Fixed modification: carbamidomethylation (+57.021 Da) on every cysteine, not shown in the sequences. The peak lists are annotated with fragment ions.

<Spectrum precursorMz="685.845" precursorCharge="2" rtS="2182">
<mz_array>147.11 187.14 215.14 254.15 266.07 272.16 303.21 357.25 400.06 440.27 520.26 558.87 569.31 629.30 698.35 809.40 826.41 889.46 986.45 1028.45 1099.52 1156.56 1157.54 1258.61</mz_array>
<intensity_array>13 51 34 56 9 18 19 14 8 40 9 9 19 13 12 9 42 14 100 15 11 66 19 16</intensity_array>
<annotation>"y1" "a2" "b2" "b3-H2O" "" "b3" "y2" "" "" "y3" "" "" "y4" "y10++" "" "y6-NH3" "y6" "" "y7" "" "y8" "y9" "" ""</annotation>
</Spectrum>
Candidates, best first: {"ITGLCQEEHRK": 0.99}
Modifications: only the fixed ones
Molecular formula: C56H95N19O19S
Monoisotopic mass: 1369.6772 Da
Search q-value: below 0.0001
Protein match: Large ribosomal subunit protein mL66 (MRPS18A, Q9NVS2)
Species: Homo sapiens
Measured neutral mass: 1369.675 Da
Stretches of unproven order: Q6-E7

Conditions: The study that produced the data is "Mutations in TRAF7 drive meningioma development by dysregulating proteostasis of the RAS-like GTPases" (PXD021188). Species of origin: Homo sapiens. Tryptic digests of meningeal cells; about 3 µg peptides on an Ultimate 3000 RSLCnano with in-house C18 column and 140 min gradient, coupled to a Q Exactive HF; data-dependent top-16 acquisition, positive mode, HCD. The sample: material: primary meningeal cells; extract: tryptic digest, total proteome. For digestion, trypsin was used. Acquisition instrument: Q Exactive HF.